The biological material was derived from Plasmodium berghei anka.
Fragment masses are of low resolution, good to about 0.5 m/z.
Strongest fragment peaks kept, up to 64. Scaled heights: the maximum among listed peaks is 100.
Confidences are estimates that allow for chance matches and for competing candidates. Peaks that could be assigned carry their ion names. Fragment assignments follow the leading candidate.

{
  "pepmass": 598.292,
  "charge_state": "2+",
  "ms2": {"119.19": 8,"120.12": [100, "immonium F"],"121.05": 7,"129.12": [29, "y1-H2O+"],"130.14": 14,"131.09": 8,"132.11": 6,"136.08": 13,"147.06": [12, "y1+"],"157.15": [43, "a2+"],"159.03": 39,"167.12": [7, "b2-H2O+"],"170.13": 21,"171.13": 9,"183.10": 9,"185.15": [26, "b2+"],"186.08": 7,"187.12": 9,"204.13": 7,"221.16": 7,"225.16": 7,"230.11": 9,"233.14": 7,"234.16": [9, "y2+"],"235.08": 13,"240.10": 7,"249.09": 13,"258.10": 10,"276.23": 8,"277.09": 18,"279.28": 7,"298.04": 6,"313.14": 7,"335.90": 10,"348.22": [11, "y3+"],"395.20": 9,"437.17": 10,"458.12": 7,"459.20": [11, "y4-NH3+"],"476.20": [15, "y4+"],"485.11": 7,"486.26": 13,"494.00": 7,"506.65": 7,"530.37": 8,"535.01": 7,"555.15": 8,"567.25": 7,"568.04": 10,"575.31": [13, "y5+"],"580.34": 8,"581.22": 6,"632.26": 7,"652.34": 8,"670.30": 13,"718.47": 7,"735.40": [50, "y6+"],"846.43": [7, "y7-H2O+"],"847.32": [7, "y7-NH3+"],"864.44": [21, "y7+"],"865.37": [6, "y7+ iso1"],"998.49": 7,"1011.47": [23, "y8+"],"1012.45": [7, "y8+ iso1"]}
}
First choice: ALFEC[Carbamidomethyl]VQNSK
Reliability: 0.99
Alternatives: none found
PTMs: carbamidomethylation on C5 | Calculated monoisotopic mass: 1194.5703 Da | Cleavages seen: 8 of 9 | Neutral mass: 1194.569 Da | Order not shown by the fragments: A1-L2